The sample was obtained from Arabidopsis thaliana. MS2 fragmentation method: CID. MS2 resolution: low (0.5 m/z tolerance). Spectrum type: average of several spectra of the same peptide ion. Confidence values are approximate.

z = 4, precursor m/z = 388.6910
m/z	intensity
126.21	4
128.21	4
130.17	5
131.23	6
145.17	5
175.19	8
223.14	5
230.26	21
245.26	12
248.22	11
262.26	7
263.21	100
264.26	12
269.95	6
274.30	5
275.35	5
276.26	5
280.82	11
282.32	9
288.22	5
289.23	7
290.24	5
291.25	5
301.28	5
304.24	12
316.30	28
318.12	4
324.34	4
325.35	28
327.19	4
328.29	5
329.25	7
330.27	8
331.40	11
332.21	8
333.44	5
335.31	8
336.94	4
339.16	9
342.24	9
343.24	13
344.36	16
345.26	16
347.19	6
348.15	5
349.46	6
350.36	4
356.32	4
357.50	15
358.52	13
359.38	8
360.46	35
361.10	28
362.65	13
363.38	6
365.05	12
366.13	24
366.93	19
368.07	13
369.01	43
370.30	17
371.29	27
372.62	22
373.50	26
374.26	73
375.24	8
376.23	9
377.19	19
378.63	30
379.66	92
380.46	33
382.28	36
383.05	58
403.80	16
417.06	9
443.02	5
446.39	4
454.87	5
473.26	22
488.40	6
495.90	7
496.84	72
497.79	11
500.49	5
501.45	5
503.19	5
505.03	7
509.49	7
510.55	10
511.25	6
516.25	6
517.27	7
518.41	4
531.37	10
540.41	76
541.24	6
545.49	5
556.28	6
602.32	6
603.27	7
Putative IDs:
- (+144.10)-GGDVSWHIHDER, very likely
Chemical formula: C64[13C]3H98N21[15N]O21; Calculated monoisotopic mass: 1550.7348 Da; Bond coverage: 8 of 11; Order not shown by the fragments: G1-D3, H7-I8
Peak identities:
- y1, 175.19
- y2, 304.24
- b3, 374.26
- b3 isotope, 375.24
- b9 3+, 378.63
- y6 2+, 403.80
- b4, 473.26
- y7 2+, 496.84
- y8 2+, 540.41
- y4, 556.28